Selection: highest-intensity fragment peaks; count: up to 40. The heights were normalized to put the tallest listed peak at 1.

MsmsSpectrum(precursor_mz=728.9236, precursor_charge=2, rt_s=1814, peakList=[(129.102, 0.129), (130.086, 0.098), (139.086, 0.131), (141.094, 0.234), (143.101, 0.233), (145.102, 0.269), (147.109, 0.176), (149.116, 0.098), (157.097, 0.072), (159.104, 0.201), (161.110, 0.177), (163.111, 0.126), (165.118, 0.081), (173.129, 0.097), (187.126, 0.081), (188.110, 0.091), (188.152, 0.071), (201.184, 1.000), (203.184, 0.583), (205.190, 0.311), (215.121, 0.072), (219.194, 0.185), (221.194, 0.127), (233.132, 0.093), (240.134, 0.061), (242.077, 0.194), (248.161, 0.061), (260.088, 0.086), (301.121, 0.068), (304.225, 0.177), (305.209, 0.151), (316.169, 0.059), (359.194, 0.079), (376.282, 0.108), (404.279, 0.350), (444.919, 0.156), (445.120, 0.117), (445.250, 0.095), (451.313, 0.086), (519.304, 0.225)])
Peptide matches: no peptide assigned
Observed mass: 1455.833 Da

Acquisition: Organism: Rattus rattus. Conditions of this sample: material: INS-1E insulinoma cells; strain: INS-1E. For digestion, trypsin was used. Spectra were recorded on LTQ Orbitrap Velos using HCD fragmentation.